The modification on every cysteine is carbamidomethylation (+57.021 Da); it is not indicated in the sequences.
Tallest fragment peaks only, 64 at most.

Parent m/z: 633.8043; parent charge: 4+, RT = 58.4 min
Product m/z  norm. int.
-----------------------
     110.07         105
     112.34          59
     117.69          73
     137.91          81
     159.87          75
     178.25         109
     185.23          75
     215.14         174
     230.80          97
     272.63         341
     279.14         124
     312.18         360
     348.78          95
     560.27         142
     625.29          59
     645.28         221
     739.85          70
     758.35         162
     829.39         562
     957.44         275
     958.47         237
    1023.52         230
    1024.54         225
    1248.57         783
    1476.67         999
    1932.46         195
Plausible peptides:
#1 HTAPHVTLM[Oxidation]DEIDVQALW[Dioxidation]DHR: weak, 40%
Interpreted peaks: 110.07 -> imm(H); 215.14 -> int(TL); 272.63 -> b5(2+); 312.18 -> y2; 560.27 -> b10(2+); 645.28 -> y4; 758.35 -> y5; 829.39 -> y6; 957.44 -> y7; 1248.57 -> b11; 1476.67 -> b13

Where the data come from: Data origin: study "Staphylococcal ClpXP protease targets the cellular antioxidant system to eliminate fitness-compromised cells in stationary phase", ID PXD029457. The sample originates from Staphylococcus aureus. The study asks how Staphylococcus aureus maintains population fitness in stationary phase after growth with excess glucose, proposing that acetate-induced protein damage triggers ClpXP-dependent cell death by degrading antioxidant capacity. Proteomes of a clpP mutant and wild type were compared in stationary phase, with three biological replicates per group. Proteolysis: trypsin. The mass spectrometer used for acquisition was Orbitrap Fusion Lumos.